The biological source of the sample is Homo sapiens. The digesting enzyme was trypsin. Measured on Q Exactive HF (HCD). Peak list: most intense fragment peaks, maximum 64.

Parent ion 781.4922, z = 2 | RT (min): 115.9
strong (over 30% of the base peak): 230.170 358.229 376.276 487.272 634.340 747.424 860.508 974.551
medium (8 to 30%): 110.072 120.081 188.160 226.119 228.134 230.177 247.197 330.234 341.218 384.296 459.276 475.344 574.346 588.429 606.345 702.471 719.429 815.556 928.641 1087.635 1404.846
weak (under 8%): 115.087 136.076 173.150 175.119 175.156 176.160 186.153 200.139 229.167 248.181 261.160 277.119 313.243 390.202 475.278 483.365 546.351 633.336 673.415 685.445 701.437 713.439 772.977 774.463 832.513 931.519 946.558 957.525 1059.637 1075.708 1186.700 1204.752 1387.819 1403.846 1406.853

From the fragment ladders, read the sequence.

The precursor ion at m/z 781.4922 carries charge 2+, so its neutral mass is 1560.970 Da.

y series, reading in from the C-terminus, initial value water plus a proton (19.018):
y1 376.276: +357.258 = K(+229.16)
y2 475.344: +99.068 = V
y3 588.429: +113.085 = L/I
y4 702.471: +114.042 = N
y5 815.556: +113.085 = L/I
y6 928.641: +113.085 = L/I
y7 1075.708: +147.067 = F
y8 1204.752: +129.044 = E
Gap from the last y ion to MH+: 357.23 = Q with the terminal +229.16

b ions: N-terminus first, starting mass one proton (1.007):
b1 358.229: +357.222 = Q with the terminal +229.16
b2 487.272: +129.043 = E
b3 634.340: +147.068 = F
b4 747.424: +113.084 = L/I
b5 860.508: +113.084 = L/I
b6 974.551: +114.043 = N
b7 1087.635: +113.084 = L/I
b8 1186.700: +99.065 = V
Remaining mass between the last b ion and MH+ - H2O: 357.27 = K(+229.16)

Peptide match [+229.1629]-QEFLINLVK[+229.1629]; calc. mass 1560.965 Da. The ladders do not distinguish L from I.

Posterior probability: 99%
Assignments: 376.276 -> y1, 475.344 -> y2, 588.429 -> y3, 702.471 -> y4, 815.556 -> y5, 928.641 -> y6, 1075.708 -> y7, 1204.752 -> y8, 358.229 -> b1, 487.272 -> b2, 634.340 -> b3, 747.424 -> b4, 860.508 -> b5, 974.551 -> b6, 1087.635 -> b7, 1186.700 -> b8, 685.445 -> y4-NH3, 957.525 -> b6-NH3, 330.234 -> a1, 459.276 -> a2, 606.345 -> a3, 719.429 -> a4, 832.513 -> a5, 946.558 -> a6, 1059.637 -> a7, 772.977 -> precursor-NH3 2+, 200.139 -> IN-CO internal, 228.134 -> IN internal, 261.160 -> FL internal, 277.119 -> EF internal, 341.218 -> LIN internal, 390.202 -> EFL internal, 120.081 -> imm F, 230.170 -> tag ion